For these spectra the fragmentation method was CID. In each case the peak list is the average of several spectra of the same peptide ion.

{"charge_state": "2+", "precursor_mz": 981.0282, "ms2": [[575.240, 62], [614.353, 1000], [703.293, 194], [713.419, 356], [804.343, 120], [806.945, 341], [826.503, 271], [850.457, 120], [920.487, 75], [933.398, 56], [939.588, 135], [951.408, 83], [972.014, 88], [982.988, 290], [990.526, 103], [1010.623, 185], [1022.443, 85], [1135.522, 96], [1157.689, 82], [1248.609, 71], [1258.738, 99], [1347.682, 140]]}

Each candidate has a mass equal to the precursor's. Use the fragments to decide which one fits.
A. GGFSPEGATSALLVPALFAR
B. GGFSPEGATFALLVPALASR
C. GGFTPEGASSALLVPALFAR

B; GGFSPEGATFALLVPALASR.

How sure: very high, 99%
Annotation: 575.240: b6, 614.353: y6, 703.293: b8, 713.419: y7, 804.343: b9, 806.945: y16^2, 826.503: y8, 850.457: y17^2, 933.398: b10-H2O, 939.588: y9, 951.408: b10, 972.014: precursor-H2O^2, 1010.623: y10, 1022.443: b11, 1135.522: b12, 1157.689: y11, 1248.609: b13, 1258.738: y12, 1347.682: b14